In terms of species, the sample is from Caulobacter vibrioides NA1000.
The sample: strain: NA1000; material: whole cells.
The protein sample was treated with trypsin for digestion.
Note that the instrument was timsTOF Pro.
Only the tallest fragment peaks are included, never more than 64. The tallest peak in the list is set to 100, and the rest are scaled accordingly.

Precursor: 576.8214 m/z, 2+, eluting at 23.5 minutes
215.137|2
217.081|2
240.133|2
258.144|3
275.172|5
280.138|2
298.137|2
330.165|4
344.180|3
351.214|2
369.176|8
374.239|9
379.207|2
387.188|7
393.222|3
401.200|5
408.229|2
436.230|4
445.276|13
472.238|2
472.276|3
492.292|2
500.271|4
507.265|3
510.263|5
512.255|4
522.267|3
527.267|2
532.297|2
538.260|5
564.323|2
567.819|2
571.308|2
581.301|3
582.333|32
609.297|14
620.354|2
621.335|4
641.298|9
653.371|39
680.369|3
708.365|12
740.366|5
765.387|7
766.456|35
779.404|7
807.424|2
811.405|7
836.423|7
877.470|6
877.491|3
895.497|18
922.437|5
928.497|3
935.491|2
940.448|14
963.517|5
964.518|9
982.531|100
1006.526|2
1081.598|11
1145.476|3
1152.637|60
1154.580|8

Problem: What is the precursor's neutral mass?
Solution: 1151.628 Da, which is the difference m/z − 1.00728 multiplied by 2.

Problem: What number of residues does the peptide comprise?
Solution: Peptide length = 12 residues.

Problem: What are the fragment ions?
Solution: 982.531 y10+ | 1152.637 p+ | 653.371 y7+ | 766.456 y8+ | 582.333 y6+ | 895.497 y9+ | 445.276 y5+ | 708.365 b7+ | 1081.598 y11+ | 964.518 y10-H2O+ | 374.239 y4+ | 369.176 b4-H2O+ | 779.404 b8+ | 387.188 b4+ | 275.172 y3+ | 401.200 SELA internal | 500.271 b5+ | 330.165 SEL internal | 680.369 a7+ | 877.491 y9-H2O+ | 258.144 b3+ | 393.222 LAHA internal | 472.276 a5+ | 217.081 SE internal | 935.491 b10+ | 379.207 AHAV internal | 571.308 b6+ | 280.138 AHA internal | 532.297 y11-H2O++ | 1006.526 b11+ | 240.133 b3-H2O+ | 567.819 p-H2O++

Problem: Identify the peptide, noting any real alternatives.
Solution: AVSELAHAVGAK (confidence 99%)